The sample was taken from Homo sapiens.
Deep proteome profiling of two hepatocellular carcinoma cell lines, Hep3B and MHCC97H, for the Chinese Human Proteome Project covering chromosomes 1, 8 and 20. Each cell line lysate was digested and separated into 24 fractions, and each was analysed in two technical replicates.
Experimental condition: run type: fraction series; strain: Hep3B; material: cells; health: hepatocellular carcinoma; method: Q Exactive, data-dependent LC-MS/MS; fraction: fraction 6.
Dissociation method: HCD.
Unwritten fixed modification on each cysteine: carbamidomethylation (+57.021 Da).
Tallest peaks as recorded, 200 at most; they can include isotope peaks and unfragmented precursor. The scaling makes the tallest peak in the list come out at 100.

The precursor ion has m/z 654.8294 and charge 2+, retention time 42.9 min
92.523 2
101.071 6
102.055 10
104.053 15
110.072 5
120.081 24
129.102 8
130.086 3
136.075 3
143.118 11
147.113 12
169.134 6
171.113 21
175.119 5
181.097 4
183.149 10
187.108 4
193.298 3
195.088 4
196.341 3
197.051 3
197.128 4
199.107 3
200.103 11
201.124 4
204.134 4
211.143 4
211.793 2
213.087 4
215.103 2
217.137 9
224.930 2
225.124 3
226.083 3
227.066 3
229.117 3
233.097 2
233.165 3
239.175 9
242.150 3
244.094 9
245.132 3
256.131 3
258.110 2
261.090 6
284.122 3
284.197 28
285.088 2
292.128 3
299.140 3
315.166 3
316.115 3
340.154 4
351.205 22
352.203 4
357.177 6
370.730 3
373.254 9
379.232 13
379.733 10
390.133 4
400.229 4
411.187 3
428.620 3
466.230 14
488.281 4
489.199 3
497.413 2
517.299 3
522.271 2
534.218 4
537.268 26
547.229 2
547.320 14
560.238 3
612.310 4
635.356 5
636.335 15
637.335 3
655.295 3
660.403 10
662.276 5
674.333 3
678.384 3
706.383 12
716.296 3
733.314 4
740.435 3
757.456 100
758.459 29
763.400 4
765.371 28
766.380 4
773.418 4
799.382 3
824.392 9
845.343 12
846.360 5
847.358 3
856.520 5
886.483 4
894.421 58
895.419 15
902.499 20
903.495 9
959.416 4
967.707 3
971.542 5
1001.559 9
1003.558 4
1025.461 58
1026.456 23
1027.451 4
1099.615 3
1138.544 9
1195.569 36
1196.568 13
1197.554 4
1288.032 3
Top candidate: IGIMEEVADGFK [near certain, 98%]
Elemental formula: C58H93N13O19S
Calculated monoisotopic mass: 1307.6431 Da
Mass error: +0.8 ppm
Source protein: DNA mismatch repair protein Msh6 (MSH6, P52701)
Protein positions: 872-883
Neutral mass: 1307.644 Da
Residues whose order the peaks leave open: G10-F11
Peak labels: 102.055: imm E, 104.053: imm M, 120.081: imm F, 129.102: y1-H2O+, 130.086: y1-NH3+, 143.118: a2+, 147.113: y1+, 171.113: b2+, 201.124: EV-CO internal, 217.137: IM-CO internal, 229.117: EV internal, 233.097: ME-CO internal, 244.094: ADG internal, 245.132: IM internal, 261.090: ME internal, 284.197: b3+, 351.205: y3+, 390.133: MEE internal, 466.230: y4+, 489.199: MEEV internal, 537.268: y5+, 636.335: y6+, 637.335: y6+ 13C, 765.371: y7+, 766.380: y7+ 13C, 894.421: y8+, 895.419: y8+ 13C, 1025.461: y9+, 1026.456: y9+ 13C, 1027.451: y9+ 13C2, 1138.544: y10+, 1195.569: y11+, 1196.568: y11+ 13C